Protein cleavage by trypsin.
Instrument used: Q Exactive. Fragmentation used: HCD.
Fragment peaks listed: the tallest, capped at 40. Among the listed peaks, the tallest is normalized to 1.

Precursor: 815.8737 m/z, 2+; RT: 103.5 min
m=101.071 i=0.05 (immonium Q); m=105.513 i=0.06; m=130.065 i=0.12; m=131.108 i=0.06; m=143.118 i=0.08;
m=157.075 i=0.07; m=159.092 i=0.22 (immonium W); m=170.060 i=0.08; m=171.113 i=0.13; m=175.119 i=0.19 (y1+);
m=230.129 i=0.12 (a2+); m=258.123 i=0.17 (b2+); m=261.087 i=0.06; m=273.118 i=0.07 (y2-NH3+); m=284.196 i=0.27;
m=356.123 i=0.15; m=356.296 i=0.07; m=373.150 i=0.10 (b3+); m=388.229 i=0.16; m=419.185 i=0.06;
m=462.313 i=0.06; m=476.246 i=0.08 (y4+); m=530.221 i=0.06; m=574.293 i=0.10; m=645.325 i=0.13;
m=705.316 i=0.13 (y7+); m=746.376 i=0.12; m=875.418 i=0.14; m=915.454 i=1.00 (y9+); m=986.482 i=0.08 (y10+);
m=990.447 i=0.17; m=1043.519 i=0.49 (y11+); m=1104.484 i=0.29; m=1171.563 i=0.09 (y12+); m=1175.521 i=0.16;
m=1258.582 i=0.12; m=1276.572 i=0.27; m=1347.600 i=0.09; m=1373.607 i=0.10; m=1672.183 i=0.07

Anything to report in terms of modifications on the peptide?
The answer is no.

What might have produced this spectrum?
1) WADSQGAPLGGDSVDR (prob. 99%)
Likely interfering peptide: GLLATANDETAADAAAR, charge 2, m/z 815.91; its peaks: b2+ 171.11, b3+ 284.20, y4+ 388.23, y6+ 574.29, y8+ 746.38, y9+ 875.42, y10+ 990.45, y11+ 1104.48, y12+ 1175.52, y13+ 1276.57